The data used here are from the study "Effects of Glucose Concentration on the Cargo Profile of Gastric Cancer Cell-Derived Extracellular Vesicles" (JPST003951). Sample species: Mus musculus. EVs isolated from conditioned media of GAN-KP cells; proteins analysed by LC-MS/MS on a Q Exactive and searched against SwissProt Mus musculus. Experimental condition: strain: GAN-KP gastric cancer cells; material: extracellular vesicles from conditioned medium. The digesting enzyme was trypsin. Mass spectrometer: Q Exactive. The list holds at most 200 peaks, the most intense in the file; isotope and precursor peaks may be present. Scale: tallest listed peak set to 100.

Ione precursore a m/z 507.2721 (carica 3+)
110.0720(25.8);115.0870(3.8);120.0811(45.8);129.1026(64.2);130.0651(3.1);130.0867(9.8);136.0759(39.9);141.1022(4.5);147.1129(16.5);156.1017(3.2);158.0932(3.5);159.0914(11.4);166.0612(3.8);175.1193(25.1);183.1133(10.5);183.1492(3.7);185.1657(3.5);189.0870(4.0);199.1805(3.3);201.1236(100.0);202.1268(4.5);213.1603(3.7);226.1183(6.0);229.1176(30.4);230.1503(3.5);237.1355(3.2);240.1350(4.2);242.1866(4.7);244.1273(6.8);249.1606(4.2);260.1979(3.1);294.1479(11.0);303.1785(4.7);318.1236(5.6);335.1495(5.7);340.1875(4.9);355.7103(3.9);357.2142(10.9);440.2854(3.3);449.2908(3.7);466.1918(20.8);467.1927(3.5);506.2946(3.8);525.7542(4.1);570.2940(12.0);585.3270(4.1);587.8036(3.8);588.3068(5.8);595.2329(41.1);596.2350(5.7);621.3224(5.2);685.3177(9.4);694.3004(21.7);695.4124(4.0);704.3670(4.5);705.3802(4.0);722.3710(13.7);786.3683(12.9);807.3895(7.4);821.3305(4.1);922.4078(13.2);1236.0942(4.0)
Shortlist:
  KDILKDLVEMC[Carbamidomethyl]R [99%]
Modifications: carbamidomethylation on C11 | Share of listed intensity explained: 26% | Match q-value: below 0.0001 | Source protein: Vacuolar protein sorting-associated protein 35 (Vps35, Q9EQH3) | Protein positions: 127-138 | Organism: Mus musculus
Peak identities: 175.1193 is y1, 335.1495 is y2, 466.1918 is y3, 595.2329 is y4, 694.3004 is y5, 807.3895 is y6, 922.4078 is y7, 525.7542 is y8(2+), 244.1273 is b2, 357.2142 is b3, 158.0932 is y1-NH3, 318.1236 is y2-NH3, 226.1183 is b2-H2O, 340.1875 is b3-NH3, 695.4124 is b6-H2O, 467.1927 is y3 M+1, 596.2350 is y4 M+1